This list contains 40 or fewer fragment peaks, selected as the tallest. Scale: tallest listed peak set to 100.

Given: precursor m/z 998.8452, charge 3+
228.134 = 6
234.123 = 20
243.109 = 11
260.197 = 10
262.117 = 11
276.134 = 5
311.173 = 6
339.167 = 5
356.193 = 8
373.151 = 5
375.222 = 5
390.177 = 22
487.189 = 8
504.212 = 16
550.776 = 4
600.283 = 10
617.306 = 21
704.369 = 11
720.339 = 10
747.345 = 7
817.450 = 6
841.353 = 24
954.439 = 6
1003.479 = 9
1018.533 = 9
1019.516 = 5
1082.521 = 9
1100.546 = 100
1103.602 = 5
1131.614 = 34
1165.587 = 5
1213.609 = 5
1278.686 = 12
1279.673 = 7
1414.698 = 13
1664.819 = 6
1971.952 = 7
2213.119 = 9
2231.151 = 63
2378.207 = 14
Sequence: NFQNIFPPSATLHLSNIPPSVSEEDLK
Certainty: 99%
Close rivals: -
Formula: C135H208N34O43 | Theoretical neutral mass: 2993.5135 Da | Bond coverage: 13 of 26 | Protein's organism: Homo sapiens | Neutral mass: 2993.514 Da | Stretches of unproven order: N1-F2, P7-L12, H13-L14, S15-N16, P19-V21, S22-E24, L26-K27
Peak assignments: 260.197: y2, 375.222: y3, 720.339: y6, 1003.479: y9, 1100.546: y10, 550.776: y10++, 1213.609: y11, 1414.698: y13, 1664.819: y15, 2231.151: y21, 2378.207: y22, 262.117: b2, 390.177: b3, 504.212: b4, 617.306: b5, 1082.521: y10-H2O, 2213.119: y21-H2O, 373.151: b3-NH3, 487.189: b4-NH3, 600.283: b5-NH3, 747.345: b6-NH3, 234.123: a2, 228.134: int(NI), 243.109: int(QN), 276.134: int(FQ), 356.193: int(QNI)

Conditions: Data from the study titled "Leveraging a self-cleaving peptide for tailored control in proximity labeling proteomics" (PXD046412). The sample analysed here came from Homo sapiens. Sample conditions: material: cells; extract: streptavidin pull-down of biotinylated proteins. Protein cleavage by trypsin. Data acquired on Q Exactive HF. Note that fragments of known charge are reported as if singly charged.